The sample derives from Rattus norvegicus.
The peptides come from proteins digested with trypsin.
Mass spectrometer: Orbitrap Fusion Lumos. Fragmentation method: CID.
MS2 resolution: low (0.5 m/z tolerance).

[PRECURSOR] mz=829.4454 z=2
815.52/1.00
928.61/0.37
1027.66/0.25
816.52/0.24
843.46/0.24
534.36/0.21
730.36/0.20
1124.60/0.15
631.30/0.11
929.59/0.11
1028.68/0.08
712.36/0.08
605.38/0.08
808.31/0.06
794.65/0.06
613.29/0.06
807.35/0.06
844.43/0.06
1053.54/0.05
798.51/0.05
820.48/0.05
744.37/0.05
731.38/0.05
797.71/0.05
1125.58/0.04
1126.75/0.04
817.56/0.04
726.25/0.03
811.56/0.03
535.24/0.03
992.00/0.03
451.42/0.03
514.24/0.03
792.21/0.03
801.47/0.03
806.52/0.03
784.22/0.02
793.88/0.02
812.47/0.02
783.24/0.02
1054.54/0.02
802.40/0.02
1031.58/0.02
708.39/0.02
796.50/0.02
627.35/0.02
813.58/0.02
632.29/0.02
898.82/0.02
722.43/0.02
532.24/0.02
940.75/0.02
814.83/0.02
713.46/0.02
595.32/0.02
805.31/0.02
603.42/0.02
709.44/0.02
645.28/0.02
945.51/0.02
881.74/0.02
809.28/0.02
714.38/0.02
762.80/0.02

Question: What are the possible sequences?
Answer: GEETDVVLPLAPYVR
Est. probability: 99%

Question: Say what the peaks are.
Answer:
b5-H2O 514.24
b5 532.24
y4 534.36
y4 iso1 535.24
y5 605.38
b6-H2O 613.29
b6 631.30
b6 iso1 632.29
b7-H2O 712.36
b7-H2O iso1 713.46
b7 730.36
b7 iso1 731.38
y7-NH3 798.51
y7 815.52
y7 iso1 816.52
b8 843.46
b8 iso1 844.43
y8 928.61
y8 iso1 929.59
y9 1027.66
y9 iso1 1028.68
b10 1053.54
b10 iso1 1054.54
b11 1124.60
b11 iso1 1125.58